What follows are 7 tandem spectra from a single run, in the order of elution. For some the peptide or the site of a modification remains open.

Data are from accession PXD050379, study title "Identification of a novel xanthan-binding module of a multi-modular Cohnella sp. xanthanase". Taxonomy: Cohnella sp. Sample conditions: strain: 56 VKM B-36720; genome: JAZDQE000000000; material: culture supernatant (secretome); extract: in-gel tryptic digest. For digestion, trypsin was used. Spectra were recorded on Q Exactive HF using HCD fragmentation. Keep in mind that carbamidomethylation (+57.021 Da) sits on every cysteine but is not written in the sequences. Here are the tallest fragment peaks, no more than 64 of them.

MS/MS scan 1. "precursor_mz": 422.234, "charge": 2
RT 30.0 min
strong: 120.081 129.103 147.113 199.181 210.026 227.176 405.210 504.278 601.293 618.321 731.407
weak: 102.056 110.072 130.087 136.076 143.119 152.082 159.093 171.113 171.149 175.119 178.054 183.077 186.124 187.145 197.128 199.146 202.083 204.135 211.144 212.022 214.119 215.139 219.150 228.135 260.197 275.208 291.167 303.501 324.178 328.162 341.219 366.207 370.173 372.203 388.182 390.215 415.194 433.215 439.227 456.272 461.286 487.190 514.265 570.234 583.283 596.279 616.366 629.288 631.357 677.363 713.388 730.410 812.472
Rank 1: (ac)-ANEQVLK
Reliability: 40%
Fragment annotation: 147.113 (y1 +K) | 260.197 (y2 +L) | 616.366 (y5 +EQV) | 730.410 (y6 +N) | 129.103 (y1-H2O) | 130.087 (y1-NH3) | 713.388 (y6-NH3) | 102.056 (imm. E)

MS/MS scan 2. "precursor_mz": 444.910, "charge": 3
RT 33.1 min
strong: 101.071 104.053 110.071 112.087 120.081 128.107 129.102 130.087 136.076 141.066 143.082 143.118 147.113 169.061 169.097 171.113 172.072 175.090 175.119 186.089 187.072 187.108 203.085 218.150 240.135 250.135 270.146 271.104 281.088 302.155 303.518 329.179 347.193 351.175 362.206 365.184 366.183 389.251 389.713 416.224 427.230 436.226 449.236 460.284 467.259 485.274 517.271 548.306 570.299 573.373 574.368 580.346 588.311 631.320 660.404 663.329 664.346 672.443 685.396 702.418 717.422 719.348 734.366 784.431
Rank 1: EKGVAIADVSGTGK as its M+1 isotope
Reliability: 99%
Modifications: none | Molecular formula: C56H98N16O21 | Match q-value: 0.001 | Stretches of unproven order: E1-A5, G11-G13
Fragment annotation: 147.113 (y1 +K) | 362.206 (y4 +GTG) | 449.236 (y5 +S) | 548.306 (y6 +V) | 663.329 (y7 +D) | 734.366 (y8 +A) | 485.274 (b5) | 784.431 (b8 +IAD) | 129.102 (y1-H2O) | 130.087 (y1-NH3) | 187.108 (y2-NH3) | 240.135 (b2-H2O) | 467.259 (b5-H2O) | 580.346 (b6-H2O)

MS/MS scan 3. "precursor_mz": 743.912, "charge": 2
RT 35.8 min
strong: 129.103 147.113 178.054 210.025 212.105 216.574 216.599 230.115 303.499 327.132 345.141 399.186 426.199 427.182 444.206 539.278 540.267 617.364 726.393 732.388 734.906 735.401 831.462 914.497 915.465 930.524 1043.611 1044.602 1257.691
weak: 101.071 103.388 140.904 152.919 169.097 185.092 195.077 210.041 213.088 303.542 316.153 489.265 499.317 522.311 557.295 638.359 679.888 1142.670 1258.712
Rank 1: no reliable match

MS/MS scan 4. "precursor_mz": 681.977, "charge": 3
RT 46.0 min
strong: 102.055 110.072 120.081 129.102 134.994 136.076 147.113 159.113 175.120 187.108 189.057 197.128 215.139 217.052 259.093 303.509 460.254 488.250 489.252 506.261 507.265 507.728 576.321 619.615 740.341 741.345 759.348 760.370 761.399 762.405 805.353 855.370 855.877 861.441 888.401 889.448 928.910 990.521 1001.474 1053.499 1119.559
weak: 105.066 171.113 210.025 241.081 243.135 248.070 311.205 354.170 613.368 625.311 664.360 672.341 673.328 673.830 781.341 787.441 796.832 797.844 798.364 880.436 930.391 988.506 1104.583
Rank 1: SVFDDHGFHIEPEEQEK as its M+1 isotope
Reliability: 99%
Modifications: none | Molecular formula: C90H127N23O32 | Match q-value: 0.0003 | Stretches of unproven order: S1-V2, H6-H9, P12-E16
Fragment annotation: 147.113 (y1 +K) | 759.348 (y6) | 888.401 (y7 +E) | 1001.474 (y8 +I) | 740.341 (y12++) | 797.844 (y13++ +D) | 855.370 (y14++ +D) | 928.910 (y15++ +F) | 187.108 (b2 +SV) | 129.102 (y1-H2O) | 741.345 (y6-H2O) | 159.113 (a2) | 102.055 (imm. E) | 110.072 (imm. H) | 120.081 (imm. F) | 855.877 (y14++ isotope)

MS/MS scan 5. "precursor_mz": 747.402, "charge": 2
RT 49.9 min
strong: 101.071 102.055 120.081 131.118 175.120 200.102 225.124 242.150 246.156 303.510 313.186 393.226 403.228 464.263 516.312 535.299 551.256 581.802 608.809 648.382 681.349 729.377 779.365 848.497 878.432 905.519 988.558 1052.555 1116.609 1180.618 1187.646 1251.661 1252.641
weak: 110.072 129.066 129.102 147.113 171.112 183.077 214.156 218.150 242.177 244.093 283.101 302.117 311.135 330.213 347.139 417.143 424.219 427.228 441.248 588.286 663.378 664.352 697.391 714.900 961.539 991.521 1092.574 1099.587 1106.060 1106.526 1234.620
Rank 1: LQAQM(ox)GTVIAAFAR as its M+1 isotope
Reliability: 99%
Modifications: oxidation on M5 | Molecular formula: C65H109N19O19S | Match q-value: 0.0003 | Stretches of unproven order: L1-Q2, T7-V8
Fragment annotation: 175.120 (y1 +R) | 246.156 (y2 +A) | 393.226 (y3 +F) | 464.263 (y4 +A) | 535.299 (y5 +A) | 648.382 (y6 +I) | 848.497 (y8 +TV) | 905.519 (y9 +G) | 1052.555 (y10 +M(ox)) | 1180.618 (y11 +Q) | 1251.661 (y12 +A) | 242.150 (b2 +LQ) | 313.186 (b3 +A) | 441.248 (b4 +Q) | 588.286 (b5 +M(ox)) | 988.558 (y10-CH4SO) | 581.802 (y11-H2O++) | 1234.620 (y12-NH3) | 681.349 (y13-H2O++) | 225.124 (b2-NH3) | 424.219 (b4-NH3) | 214.156 (a2) | 714.900 (precursor-CH4SO++) | 200.102 (internal QA) | 347.139 (internal AQM(ox)) | 101.071 (imm. Q) | 120.081 (imm. F)

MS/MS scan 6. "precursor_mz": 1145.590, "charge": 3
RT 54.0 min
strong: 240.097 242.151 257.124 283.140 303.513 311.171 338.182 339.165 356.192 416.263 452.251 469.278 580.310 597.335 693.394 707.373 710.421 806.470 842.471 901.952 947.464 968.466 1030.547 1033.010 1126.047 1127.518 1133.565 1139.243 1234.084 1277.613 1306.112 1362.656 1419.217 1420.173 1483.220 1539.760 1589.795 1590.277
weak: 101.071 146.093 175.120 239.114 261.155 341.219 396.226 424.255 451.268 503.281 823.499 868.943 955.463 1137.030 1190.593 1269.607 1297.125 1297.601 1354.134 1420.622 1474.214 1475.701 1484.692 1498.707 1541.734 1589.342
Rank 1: QQVLQLLGSSESVSQNHGPSNNVSTPTLDGLAR as its M+1 isotope
Reliability: 90%
Modifications: none | Molecular formula: C143H237N45O53 | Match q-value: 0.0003 | Stretches of unproven order: S12-V13, S14-V23, S24-T25, P26-D29, G30-A32
Fragment annotation: 175.120 (y1 +R) | 416.263 (y4 +GLA) | 842.471 (y8) | 1030.547 (y10 +ST) | 1033.010 (y20++) | 1126.047 (y22++ +SV) | 1190.593 (y23++ +E) | 1234.084 (y24++ +S) | 1277.613 (y25++ +S) | 1306.112 (y26++ +G) | 1362.656 (y27++ +L) | 1419.217 (y28++ +L) | 1483.220 (y29++ +Q) | 1539.760 (y30++ +L) | 1589.342 (y31++ +V) | 257.124 (b2 +QQ) | 356.192 (b3 +V) | 469.278 (b4 +L) | 597.335 (b5 +Q) | 710.421 (b6 +L) | 823.499 (b7 +L) | 1297.125 (y26-H2O++) | 1297.601 (y26-NH3++) | 1354.134 (y27-NH3++) | 1474.214 (y29-H2O++) | 239.114 (b2-H2O) | 240.097 (b2-NH3) | 338.182 (b3-H2O) | 339.165 (b3-NH3) | 451.268 (b4-H2O) | 452.251 (b4-NH3) | 580.310 (b5-NH3) | 693.394 (b6-NH3) | 806.470 (b7-NH3) | 101.071 (a1) | 1139.243 (precursor-H2O+++) | 242.151 (internal LQ) | 341.219 (internal QVL)

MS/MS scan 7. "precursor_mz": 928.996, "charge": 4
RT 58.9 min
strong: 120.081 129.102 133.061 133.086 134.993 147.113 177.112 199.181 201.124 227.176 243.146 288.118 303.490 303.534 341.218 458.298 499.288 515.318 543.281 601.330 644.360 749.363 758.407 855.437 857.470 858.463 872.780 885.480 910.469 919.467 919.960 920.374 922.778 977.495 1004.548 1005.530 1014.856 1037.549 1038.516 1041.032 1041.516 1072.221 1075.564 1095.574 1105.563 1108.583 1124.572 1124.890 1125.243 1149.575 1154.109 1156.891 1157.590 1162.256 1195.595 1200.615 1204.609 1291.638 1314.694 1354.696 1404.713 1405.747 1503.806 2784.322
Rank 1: LLNSAVANAEHNYQLDVNKLVISEAFVNEGPTLK as its M+2 isotope
Reliability: 90%
Close rivals: LLNSAVANAEHNYQLDVN(deam)KLVISEAFVNEGPTLK as its M+1 isotope (5%)
Modifications: none | Molecular formula: C165H264N44O53 | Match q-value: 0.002 | Stretches of unproven order: S4-A5, V6-A7, N8-L20, P31-L33
Fragment annotation, assuming the first: 147.113 (y1 +K) | 458.298 (y4 +PTL) | 515.318 (y5 +G) | 644.360 (y6 +E) | 758.407 (y7 +N) | 857.470 (y8 +V) | 1004.548 (y9 +F) | 1075.564 (y10 +A) | 1204.609 (y11 +E) | 1291.638 (y12 +S) | 1503.806 (y14 +VI) | 1014.856 (y27+++) | 1162.256 (y32+++) | 227.176 (b2 +LL) | 341.218 (b3 +N) | 499.288 (b5 +SA) | 1154.109 (b21++) | 129.102 (y1-H2O) | 1095.574 (b20-H2O++) | 199.181 (a2) | 201.124 (internal IS) | 243.146 (internal NK) | 288.118 (internal SEA) | 120.081 (imm. F)